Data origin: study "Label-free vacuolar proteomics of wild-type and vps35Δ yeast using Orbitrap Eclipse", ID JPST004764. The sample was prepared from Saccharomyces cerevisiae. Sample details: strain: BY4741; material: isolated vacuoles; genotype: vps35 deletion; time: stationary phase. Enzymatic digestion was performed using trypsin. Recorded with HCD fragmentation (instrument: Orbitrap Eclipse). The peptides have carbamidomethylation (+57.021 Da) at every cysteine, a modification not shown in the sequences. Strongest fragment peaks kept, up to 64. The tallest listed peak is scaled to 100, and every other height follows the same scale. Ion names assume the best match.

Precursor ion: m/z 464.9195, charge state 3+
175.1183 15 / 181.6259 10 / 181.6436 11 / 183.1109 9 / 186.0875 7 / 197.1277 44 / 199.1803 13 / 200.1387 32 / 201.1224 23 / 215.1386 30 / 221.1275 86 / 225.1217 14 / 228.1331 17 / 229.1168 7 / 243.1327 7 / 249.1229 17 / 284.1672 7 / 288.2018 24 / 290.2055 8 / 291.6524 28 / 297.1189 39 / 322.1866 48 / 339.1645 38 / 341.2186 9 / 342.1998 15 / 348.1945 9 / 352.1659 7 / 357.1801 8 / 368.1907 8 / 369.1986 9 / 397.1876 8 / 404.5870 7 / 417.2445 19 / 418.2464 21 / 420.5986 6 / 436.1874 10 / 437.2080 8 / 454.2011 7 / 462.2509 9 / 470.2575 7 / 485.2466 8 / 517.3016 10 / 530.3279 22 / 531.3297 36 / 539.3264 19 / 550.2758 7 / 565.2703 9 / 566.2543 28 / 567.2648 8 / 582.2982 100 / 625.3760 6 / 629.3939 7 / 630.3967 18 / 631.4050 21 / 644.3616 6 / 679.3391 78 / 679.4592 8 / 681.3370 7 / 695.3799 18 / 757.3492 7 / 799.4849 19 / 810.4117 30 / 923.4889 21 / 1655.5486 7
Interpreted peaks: {"215.1386": "a2", "225.1217": "b2-H2O", "243.1327": "b2", "284.1672": "y2", "291.6524": "y5²⁺", "339.1645": "b3-H2O", "341.2186": "int LNL", "342.1998": "int LLD", "348.1945": "y6²⁺", "357.1801": "b3", "462.2509": "y8²⁺", "470.2575": "b4", "485.2466": "y4", "565.2703": "y5-NH3", "582.2982": "y5", "681.3370": "b6-NH3", "695.3799": "y6", "810.4117": "y7", "923.4889": "y8"}
Leading candidate: ELNLLDLPSNHK
Conf.: 0.99
Elemental formula: C61H101N17O20
Calculated monoisotopic mass: 1391.7409 Da
Precursor mass error: -3.0 ppm
Share of listed intensity explained: 31%
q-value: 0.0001
Protein: FAS1 domain-containing protein YLR001C (YLR001C, Q07895)
Order taken from the database: E1-L2, S9-N10, H11-K12